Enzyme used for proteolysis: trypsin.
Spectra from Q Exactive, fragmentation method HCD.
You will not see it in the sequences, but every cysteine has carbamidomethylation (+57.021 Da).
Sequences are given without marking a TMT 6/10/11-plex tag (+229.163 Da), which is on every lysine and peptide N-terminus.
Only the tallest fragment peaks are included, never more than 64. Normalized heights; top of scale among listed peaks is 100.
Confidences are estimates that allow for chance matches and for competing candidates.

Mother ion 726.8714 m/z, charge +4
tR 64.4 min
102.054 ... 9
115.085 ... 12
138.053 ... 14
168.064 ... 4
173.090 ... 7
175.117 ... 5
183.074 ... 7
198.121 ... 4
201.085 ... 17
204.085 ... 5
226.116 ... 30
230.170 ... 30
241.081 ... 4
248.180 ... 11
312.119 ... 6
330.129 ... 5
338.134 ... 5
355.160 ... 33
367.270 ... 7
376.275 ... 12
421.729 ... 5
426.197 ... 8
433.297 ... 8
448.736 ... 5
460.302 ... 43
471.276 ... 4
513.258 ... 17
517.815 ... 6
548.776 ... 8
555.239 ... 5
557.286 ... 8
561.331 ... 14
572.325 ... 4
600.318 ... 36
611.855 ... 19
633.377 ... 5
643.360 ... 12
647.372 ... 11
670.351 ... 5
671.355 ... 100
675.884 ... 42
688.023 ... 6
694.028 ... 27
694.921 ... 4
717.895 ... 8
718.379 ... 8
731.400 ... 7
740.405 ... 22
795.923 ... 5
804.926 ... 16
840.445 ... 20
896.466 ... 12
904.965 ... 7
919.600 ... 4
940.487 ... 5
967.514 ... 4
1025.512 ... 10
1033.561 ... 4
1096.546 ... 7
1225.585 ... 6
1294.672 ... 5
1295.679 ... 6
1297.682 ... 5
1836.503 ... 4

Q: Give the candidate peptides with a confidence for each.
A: GPSEAPQEAEAEEGATSDGEKK
Reliability: very high

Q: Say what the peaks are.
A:
102.05 imm(E)
173.09 AT internal
183.07 EA-H2O internal
198.12 PQ-CO internal
201.09 EA internal
226.12 PQ internal
230.17 whole tag
312.12 EAE-H2O internal
330.13 EAE internal
355.16 PQE internal
367.27 y2²⁺
376.28 y1
426.20 EAPQ internal
460.30 y4²⁺
471.28 b3
517.82 y5²⁺
555.24 PQEAE internal
561.33 y6²⁺
572.33 a4
600.32 b4
611.86 y7²⁺
643.36 a5
647.37 y8²⁺
671.36 b5
675.88 y9²⁺
731.40 y10-H2O²⁺
740.41 y10²⁺
795.92 y11-H2O²⁺
804.93 y11²⁺
840.45 y12²⁺
896.47 b7
904.97 y13²⁺
919.60 y4
940.49 y14²⁺
1025.51 b8
1096.55 b9
1225.59 b10